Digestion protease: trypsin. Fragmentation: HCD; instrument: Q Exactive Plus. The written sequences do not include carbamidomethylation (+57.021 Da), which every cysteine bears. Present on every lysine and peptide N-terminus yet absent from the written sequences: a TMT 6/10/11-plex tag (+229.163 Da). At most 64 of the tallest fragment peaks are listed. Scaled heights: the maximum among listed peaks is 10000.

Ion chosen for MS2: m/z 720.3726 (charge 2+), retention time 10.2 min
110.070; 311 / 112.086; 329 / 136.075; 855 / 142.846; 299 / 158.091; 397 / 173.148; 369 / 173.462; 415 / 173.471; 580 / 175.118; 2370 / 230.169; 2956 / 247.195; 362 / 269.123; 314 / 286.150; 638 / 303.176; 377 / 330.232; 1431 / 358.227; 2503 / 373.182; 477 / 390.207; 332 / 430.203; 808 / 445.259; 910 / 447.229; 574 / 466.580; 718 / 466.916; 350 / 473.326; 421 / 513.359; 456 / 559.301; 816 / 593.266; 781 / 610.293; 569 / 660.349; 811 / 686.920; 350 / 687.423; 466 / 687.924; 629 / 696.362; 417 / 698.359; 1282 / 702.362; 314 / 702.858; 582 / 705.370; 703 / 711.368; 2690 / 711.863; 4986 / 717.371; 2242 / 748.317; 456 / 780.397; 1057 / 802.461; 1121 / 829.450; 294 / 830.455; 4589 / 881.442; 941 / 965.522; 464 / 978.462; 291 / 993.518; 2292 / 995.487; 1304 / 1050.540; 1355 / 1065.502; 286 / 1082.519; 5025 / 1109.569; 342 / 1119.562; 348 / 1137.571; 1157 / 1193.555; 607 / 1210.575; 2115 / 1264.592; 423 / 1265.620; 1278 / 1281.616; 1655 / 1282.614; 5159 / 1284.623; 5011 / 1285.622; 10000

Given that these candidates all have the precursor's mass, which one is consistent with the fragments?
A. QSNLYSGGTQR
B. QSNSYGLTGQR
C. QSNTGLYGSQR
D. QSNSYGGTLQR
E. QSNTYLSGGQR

C

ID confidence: 0.99
Assignments: 112.086 -> immonium R-NH3, 136.075 -> immonium Y, 158.091 -> y1-NH3, 175.118 -> y1, 230.169 -> whole tag, 286.150 -> y2-NH3, 303.176 -> y2, 330.232 -> a1, 358.227 -> b1, 373.182 -> y3-NH3, 390.207 -> y3, 430.203 -> y4-NH3, 445.259 -> b2, 447.229 -> y4, 559.301 -> b3, 593.266 -> y5-NH3, 610.293 -> y5, 660.349 -> b4, 705.370 -> y6-H2O, 711.368 -> parent-H2O 2+, 711.863 -> parent-NH3 2+, 717.371 -> b5, 780.397 -> y7, 802.461 -> a6, 830.455 -> b6, 881.442 -> y8, 965.522 -> a7, 978.462 -> y9-NH3, 993.518 -> b7, 995.487 -> y9, 1050.540 -> b8, 1065.502 -> y10-NH3, 1082.519 -> y10, 1109.569 -> a9, 1119.562 -> b9-H2O, 1137.571 -> b9, 1265.620 -> b10